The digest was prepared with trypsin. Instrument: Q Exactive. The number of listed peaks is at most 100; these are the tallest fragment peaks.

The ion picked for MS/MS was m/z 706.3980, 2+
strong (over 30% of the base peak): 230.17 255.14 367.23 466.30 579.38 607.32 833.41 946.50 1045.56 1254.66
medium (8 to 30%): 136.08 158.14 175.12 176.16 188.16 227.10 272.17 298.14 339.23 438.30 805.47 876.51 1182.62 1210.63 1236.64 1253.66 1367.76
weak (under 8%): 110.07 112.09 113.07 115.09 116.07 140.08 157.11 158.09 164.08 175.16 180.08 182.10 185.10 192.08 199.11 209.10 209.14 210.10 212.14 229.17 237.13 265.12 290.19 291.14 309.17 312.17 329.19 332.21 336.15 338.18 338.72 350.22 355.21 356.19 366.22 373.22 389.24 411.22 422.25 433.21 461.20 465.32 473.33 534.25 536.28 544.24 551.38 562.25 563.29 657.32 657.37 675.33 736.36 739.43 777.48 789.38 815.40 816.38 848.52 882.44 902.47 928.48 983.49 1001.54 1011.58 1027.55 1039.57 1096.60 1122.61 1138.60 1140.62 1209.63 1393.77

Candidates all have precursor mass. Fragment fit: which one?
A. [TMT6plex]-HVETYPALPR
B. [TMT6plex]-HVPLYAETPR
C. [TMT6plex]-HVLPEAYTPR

C: [TMT6plex]-HVLPEAYTPR.

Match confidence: 99%
Interpreted peaks: {"110.07": "imm. H", "112.09": "imm. R-NH3", "136.08": "imm. Y", "157.11": "y1-H2O", "158.09": "y1-NH3", "175.12": "y1", "199.11": "int TP", "227.10": "int PE", "230.17": "tag ion", "255.14": "y2-NH3", "265.12": "int YT", "272.17": "y2", "298.14": "int PEA", "336.15": "int AYT", "339.23": "a1", "355.21": "y3-H2O", "356.19": "y3-NH3", "367.23": "b1", "373.22": "y3", "411.22": "int LPEA", "433.21": "int AYTP", "438.30": "a2", "461.20": "int PEAY", "466.30": "b2", "536.28": "y4", "551.38": "a3", "562.25": "int PEAYT", "579.38": "b3", "607.32": "y5", "736.36": "y6", "777.48": "a5", "805.47": "b5", "815.40": "y7-H2O", "816.38": "y7-NH3", "833.41": "y7", "848.52": "a6", "876.51": "b6", "928.48": "y8-H2O", "946.50": "y8", "1011.58": "a7", "1027.55": "y9-H2O", "1039.57": "b7", "1045.56": "y9", "1122.61": "b8-H2O", "1140.62": "b8"}